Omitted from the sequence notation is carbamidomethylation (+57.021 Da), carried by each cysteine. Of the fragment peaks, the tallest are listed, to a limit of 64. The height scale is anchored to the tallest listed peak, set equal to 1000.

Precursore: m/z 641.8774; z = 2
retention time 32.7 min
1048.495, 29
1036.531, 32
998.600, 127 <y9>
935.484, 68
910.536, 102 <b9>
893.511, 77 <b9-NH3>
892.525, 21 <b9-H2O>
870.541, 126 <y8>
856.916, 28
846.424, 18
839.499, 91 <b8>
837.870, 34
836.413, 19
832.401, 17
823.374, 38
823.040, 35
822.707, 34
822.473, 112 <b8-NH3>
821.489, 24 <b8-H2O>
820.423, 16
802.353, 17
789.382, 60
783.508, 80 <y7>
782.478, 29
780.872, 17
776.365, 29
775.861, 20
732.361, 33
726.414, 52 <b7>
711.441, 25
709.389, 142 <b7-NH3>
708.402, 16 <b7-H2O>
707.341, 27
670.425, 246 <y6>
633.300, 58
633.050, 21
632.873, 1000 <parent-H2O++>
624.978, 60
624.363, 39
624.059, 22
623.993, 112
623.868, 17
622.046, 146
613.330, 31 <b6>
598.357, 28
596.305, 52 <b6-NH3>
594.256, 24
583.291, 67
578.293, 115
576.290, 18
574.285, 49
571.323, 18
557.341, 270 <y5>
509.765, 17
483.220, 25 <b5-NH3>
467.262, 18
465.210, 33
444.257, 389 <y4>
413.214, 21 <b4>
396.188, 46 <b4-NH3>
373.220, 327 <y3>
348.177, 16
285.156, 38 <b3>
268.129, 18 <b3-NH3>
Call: QGVQSLILAPTR, probability 99%
Calculated monoisotopic mass: 1281.7405 Da; Intensity explained: 70%; Backbone bonds with an ion: 7 of 11; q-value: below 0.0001; Protein match: DEAD-box ATP-dependent RNA helicase CshA (cshA, Q99SH6); Location: 68-79; Organism: Staphylococcus aureus; Neutral mass: 1281.740 Da; Order not shown by the fragments: Q1-V3, P10-R12

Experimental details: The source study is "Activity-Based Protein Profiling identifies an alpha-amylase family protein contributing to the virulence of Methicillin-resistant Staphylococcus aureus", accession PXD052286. The origin of the sample is Staphylococcus aureus. Sample details: strain: USA300 JE2; material: cells; medium: tryptic soy agar with 100 mM MgCl2; time: 24 h growth; extract: streptavidin enrichment of probe-labelled proteins. Cleavage enzyme: trypsin. Instrument and fragmentation method: LTQ Orbitrap, CID.